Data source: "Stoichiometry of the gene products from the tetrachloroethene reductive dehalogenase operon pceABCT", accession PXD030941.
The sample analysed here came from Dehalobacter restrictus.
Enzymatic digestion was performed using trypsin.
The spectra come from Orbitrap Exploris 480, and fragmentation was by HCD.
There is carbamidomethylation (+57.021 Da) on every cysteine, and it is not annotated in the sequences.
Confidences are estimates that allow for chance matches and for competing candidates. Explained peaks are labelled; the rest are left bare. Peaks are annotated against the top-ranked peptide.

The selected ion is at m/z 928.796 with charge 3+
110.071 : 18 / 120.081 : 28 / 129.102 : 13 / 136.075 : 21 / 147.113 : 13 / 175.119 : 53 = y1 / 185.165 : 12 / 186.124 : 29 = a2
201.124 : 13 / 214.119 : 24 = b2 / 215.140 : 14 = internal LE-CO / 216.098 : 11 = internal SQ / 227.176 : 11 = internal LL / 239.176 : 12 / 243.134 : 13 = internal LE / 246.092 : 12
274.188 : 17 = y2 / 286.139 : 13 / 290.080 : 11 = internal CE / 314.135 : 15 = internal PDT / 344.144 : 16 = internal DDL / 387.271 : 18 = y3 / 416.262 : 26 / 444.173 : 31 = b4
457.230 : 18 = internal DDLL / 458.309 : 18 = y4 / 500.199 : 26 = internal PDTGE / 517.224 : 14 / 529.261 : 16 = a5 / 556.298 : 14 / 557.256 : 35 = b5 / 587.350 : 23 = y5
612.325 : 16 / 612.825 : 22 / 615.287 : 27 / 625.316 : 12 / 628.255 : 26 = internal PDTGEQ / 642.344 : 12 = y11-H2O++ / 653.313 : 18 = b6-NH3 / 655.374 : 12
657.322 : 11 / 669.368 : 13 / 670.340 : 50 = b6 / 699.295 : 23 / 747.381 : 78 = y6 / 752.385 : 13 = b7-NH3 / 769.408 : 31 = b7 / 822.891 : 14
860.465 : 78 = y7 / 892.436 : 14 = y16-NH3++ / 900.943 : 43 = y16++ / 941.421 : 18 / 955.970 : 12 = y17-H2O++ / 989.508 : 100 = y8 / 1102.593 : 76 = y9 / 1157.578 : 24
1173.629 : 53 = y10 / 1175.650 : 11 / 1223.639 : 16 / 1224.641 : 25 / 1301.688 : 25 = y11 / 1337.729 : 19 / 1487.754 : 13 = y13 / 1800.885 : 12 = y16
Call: NVDDLLVSQPDTGEQALEICEALVR, 99%
Chemical formula: C117H194N32O44S
Calculated monoisotopic mass: 2783.3647 Da
Backbone bonds with an ion: 18 of 24
Source protein: Protein RecA (recA, A0A857DHV0)
Organism: Dehalobacter restrictus